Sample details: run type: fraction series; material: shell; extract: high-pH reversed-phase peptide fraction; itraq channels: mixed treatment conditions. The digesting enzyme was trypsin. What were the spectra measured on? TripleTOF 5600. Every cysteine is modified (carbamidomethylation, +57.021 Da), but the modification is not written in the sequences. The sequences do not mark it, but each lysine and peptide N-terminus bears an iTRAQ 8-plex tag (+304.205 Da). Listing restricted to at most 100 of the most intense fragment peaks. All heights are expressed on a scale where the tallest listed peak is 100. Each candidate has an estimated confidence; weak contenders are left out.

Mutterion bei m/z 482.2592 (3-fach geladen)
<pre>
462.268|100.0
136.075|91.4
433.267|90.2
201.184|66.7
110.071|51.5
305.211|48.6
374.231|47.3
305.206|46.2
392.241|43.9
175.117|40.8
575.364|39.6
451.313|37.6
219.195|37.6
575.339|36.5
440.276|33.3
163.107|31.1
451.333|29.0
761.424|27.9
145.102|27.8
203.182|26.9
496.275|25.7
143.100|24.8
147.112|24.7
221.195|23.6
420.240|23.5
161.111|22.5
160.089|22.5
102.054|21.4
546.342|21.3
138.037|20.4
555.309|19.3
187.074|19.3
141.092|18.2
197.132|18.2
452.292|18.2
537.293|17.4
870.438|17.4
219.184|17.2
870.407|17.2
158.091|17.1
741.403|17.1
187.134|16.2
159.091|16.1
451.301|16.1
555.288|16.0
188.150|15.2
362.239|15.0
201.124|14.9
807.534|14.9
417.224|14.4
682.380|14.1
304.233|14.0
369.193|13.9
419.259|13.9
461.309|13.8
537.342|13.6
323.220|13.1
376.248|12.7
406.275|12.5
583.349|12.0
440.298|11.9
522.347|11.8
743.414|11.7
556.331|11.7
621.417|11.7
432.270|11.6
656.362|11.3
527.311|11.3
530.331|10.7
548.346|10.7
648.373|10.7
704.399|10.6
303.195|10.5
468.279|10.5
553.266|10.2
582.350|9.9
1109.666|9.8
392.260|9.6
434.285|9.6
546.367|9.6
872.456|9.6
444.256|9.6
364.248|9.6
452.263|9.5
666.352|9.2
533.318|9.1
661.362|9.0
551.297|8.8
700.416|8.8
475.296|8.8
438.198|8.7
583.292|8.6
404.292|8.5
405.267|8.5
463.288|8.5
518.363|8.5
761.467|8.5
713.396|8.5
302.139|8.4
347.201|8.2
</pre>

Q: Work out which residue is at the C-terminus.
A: Arginine, symbol R.

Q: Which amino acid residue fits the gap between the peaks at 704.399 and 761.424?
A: Observed 57.025, residue mass 57.021, matched to glycine (G).

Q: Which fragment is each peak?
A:
Imm-E	102.054
Imm-Y	136.075
y1-17	158.091
y1	175.117
cleaved tag	305.211
a1	364.248
b1	392.241
y4-18	444.256
y4	462.268
a2	527.311
b2-18	537.293
b2	555.309
a3	656.362
b3-18	666.352
y6	704.399
y7-18	743.414
y7	761.424
b5	870.407
y8-18	872.456

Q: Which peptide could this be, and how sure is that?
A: {"SYEGEISSLR": "99%"}

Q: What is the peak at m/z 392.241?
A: mz=392.241; ion=b1; description=the first residue (S), charge 1+

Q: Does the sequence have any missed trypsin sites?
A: No.

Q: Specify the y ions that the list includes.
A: y1, y4, y6 and y7.

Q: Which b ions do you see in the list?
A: b1, b2 and b5.